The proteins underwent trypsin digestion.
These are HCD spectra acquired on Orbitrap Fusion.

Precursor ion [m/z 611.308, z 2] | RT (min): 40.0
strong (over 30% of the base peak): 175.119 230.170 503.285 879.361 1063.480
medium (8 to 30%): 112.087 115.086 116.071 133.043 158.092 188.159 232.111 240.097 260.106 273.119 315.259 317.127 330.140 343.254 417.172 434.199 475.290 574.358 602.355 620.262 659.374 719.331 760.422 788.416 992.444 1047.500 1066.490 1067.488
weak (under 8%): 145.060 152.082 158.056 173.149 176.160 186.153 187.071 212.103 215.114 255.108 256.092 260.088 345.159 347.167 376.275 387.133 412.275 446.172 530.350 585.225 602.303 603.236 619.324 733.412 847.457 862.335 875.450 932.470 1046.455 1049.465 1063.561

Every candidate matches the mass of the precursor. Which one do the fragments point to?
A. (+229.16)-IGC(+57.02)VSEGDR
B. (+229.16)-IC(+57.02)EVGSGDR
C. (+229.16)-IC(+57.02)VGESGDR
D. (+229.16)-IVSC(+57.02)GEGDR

C, sequence (+229.16)-IC(+57.02)VGESGDR. The b and y ions that match come to 8 for A, 11 for B, 14 for C and 7 for D.

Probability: 99%
Peaks accounted for:
230.170: cleaved tag
175.119: y(1)
503.285: b(2)
879.361: y(8)
434.199: y(4)
343.254: b(1)
158.092: y(1)-17
315.259: a(1)
788.416: b(5)
659.374: b(4)
232.111: int(C(+57.02)V-28)
112.087: immonium R-17
602.355: b(3)
620.262: y(6)
760.422: a(5)
133.043: immonium C(cam)
273.119: y(2)-17
719.331: y(7)
574.358: a(3)
417.172: y(4)-17
260.106: int(C(+57.02)V)
1047.500: b(8)
475.290: a(2)
317.127: int(C(+57.02)VG)
330.140: y(3)-17
260.088: int(SGD)
187.071: int(GE)
875.450: b(6)
603.236: y(6)-17
862.335: y(8)-17
145.060: int(SG)
446.172: int(C(+57.02)VGE)
347.167: y(3)
602.303: precursor-18^2
932.470: b(7)
847.457: a(6)